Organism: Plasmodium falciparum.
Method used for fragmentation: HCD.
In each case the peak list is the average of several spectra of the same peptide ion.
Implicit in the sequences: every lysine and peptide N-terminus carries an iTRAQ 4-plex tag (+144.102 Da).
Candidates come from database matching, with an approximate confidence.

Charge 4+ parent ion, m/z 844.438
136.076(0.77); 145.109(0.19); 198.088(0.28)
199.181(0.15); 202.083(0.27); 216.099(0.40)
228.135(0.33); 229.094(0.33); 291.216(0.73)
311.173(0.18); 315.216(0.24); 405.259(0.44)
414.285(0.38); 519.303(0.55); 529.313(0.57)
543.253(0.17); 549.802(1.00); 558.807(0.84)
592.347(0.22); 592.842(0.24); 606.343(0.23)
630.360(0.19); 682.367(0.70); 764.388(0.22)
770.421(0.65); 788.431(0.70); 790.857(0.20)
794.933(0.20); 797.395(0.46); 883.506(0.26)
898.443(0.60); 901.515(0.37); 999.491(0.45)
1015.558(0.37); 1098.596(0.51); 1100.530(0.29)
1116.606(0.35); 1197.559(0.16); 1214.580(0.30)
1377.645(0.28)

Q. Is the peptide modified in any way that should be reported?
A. Modifications to report: none.

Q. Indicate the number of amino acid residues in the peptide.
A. 28 residues.

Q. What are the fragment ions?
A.
imm. Y: 136.076
intact tag: 145.109
int. NT-H2O: 198.088
int. NS: 202.083
int. NT: 216.099
int. LN: 228.135
int. NN: 229.094
y1+: 291.216
b2+: 315.216
y2+: 405.259
b3+: 414.285
y3+: 519.303
b4+: 529.313
b5+: 630.360
y4+: 682.367
b7-H2O+: 770.421
b7+: 788.431
y5+: 797.395
b8-H2O+: 883.506
y6+: 898.443
b8+: 901.515
y7+: 999.491
b9+: 1015.558
b10-H2O+: 1098.596
y8+: 1100.530
b10+: 1116.606
y9-NH3+: 1197.559
y9+: 1214.580
y10+: 1377.645

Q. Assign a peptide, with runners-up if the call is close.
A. GIVDTGTLNTILLNNSNIYNTTTDYNNK
Est. probability: 0.99

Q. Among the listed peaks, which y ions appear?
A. y1, y2, y3, y4, y5, y6, y7, y8, y9 and y10.